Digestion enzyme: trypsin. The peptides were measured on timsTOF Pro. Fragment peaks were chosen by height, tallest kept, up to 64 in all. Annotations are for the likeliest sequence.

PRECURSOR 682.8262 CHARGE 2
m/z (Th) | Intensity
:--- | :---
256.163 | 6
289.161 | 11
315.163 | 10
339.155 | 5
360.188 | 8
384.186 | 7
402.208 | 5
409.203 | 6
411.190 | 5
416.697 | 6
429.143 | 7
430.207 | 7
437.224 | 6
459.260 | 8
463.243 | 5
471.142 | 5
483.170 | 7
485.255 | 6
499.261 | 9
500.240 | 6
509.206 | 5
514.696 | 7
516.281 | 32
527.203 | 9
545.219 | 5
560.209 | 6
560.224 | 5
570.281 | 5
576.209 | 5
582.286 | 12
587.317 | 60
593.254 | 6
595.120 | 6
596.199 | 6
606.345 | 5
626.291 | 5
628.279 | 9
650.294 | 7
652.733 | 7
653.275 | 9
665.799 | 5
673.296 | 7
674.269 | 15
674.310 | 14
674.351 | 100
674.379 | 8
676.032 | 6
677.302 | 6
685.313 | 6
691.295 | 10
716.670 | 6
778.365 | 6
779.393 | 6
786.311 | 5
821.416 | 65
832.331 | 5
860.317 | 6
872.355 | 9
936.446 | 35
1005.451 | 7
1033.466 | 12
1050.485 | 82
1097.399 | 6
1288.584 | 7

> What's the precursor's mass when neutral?
First m/z − 1.00728, then × 2: 1363.638 Da.

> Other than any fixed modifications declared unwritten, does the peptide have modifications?
No, nothing to report.

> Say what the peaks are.
289.16 → y2
459.26 → y4
516.28 → y5
587.32 → y6
674.35 → y7
821.42 → y8
936.45 → y9
1050.49 → y10
582.29 → y11^2+
315.16 → b3
691.30 → b6
1005.45 → b10
499.26 → y5-NH3
402.21 → y8-H2O^2+
1033.47 → y10-NH3
411.19 → b4-H2O
527.20 → b5-NH3
674.27 → b6-NH3
832.33 → b8-NH3
674.31 → precursor-NH3^2+

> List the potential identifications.
SNINDFSAGVANR 0.99